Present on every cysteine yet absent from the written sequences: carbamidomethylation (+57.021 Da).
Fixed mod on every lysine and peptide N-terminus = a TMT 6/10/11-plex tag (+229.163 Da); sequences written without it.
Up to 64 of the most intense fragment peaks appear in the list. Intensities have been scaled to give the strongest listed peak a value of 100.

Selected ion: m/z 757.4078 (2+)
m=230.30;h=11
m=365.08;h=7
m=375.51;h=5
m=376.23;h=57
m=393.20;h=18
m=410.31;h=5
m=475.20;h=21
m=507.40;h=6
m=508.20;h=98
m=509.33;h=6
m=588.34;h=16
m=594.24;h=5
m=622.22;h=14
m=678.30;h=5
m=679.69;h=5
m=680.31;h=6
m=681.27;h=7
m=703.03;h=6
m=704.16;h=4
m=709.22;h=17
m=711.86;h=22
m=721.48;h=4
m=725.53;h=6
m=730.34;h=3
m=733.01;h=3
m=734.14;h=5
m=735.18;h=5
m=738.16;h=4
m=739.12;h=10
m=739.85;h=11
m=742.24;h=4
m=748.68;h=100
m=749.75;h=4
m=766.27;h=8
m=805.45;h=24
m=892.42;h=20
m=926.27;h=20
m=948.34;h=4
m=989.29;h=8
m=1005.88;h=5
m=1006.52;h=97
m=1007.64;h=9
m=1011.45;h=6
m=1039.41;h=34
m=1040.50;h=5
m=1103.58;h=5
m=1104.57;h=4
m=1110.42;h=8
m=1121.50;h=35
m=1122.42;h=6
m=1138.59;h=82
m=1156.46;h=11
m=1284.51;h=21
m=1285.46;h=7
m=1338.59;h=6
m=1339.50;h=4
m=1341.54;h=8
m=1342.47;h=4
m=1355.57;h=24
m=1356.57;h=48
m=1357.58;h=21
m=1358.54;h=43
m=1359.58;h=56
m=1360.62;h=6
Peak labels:
* 365.08 = a1
* 376.23 = y1
* 393.20 = b1
* 475.20 = y2
* 508.20 = b2
* 509.33 = b2 isotope
* 588.34 = y3
* 594.24 = a3
* 622.22 = b3
* 681.27 = a4
* 709.22 = b4
* 748.68 = precursor-18^2+
* 766.27 = b5
* 805.45 = y5
* 892.42 = y6
* 926.27 = b6
* 1006.52 = y7
* 1007.64 = y7 isotope
* 1011.45 = a7
* 1039.41 = b7
* 1040.50 = b7 isotope
* 1103.58 = y8-18
* 1121.50 = y8
* 1122.42 = y8 isotope
* 1138.59 = b8
What it could be:
  YDNSGCLVK	0.99
Calculated monoisotopic mass: 1512.8012 Da
Explained intensity: 63%
Organism: Saccharomyces cerevisiae
Measured neutral mass: 1512.801 Da
Stretches of unproven order: none

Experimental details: Species: Saccharomyces cerevisiae. Sample conditions: run type: fraction series; method: TMT 2-plex, multinotch SPS-MS3, Orbitrap Fusion; fraction: fraction 17. Fragments were measured at unit resolution, so match them within 0.5 m/z.